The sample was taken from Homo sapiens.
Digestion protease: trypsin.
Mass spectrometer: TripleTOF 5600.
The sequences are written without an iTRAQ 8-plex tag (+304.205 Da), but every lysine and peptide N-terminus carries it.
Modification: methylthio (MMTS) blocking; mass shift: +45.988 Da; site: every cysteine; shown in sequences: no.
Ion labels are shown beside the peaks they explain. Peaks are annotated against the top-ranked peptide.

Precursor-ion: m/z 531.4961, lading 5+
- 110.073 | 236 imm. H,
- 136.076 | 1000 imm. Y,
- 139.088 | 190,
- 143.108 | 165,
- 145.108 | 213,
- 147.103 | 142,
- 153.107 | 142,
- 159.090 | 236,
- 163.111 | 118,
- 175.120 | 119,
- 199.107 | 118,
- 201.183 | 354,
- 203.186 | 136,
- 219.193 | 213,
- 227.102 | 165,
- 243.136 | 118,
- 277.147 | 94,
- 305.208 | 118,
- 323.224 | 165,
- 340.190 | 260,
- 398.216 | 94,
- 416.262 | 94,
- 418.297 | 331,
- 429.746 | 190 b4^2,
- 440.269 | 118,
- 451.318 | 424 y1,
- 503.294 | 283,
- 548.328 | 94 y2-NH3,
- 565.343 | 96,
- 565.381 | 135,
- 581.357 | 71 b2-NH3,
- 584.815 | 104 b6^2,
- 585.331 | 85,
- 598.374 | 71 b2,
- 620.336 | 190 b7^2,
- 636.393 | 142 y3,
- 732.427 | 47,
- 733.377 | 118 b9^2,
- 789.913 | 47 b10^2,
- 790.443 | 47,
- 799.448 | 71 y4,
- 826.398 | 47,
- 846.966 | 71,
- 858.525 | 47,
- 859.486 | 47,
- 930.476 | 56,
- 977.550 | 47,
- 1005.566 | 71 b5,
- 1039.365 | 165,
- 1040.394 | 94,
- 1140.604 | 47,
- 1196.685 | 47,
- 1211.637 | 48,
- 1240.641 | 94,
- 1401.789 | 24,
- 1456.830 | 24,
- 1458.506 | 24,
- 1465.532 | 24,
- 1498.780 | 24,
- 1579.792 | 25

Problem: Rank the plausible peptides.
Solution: RHPYFYAPELLYYANK
Confidence in the match: very strong

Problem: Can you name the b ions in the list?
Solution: b2, b4, b5, b6, b7, b9 and b10.

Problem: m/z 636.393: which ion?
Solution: That peak, m/z 636.393, is y3: the last 3 residues (ANK), charge 1+.